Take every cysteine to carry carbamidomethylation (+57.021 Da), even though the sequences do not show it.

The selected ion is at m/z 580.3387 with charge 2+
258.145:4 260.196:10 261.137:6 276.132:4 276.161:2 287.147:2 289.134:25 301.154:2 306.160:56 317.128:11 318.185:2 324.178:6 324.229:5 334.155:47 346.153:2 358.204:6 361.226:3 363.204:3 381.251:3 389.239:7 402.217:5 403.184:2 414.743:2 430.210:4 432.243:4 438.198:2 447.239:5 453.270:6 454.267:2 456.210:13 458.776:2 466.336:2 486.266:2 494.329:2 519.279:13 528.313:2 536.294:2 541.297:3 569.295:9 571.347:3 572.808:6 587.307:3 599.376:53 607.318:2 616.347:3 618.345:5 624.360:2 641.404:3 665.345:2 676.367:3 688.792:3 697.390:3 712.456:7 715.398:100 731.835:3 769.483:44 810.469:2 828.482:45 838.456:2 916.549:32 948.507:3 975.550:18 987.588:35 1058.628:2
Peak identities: 258.145 y2-H2O, 276.132 int AFG, 324.229 int LPL, 381.251 int GLPL, 389.239 y3, 430.210 b5-H2O, 453.270 int PLLE, 458.776 y8^2, 599.376 y5, 712.456 y6, 769.483 y7, 916.549 y8, 987.588 y9, 1058.628 y10
Possible identities:
  TAAFGLPLLEK - 0.99
Modifications: none
Elemental formula: C55H90N12O15
Monoisotopic mass: 1158.6649 Da
Precursor mass error: -1.7 ppm
Explained intensity: 31%
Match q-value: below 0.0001
Order taken from the database: P7-L8, L9-K11
Likely co-fragmented peptide: WFLPVSGDLK, 2+, precursor 581.32. Ions: 260.196 y2, 334.155 b2, 432.243 y4, 447.239 b3, 519.279 y5, 618.345 y6, 715.398 y7, 828.482 y8, 975.550 y9

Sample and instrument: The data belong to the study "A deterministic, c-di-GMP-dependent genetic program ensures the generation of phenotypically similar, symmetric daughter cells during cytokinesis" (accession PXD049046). Sample: Myxococcus xanthus. The sample: material: cells; treatment: biotin 100 µM and cephalexin 35 µg/ml; time: 4 h; medium: 1% CTT liquid medium; extract: streptavidin enrichment of biotinylated proteins, on-bead tryptic digest. Proteolysis was carried out with trypsin. MS/MS on Orbitrap Exploris 480, fragmentation by HCD.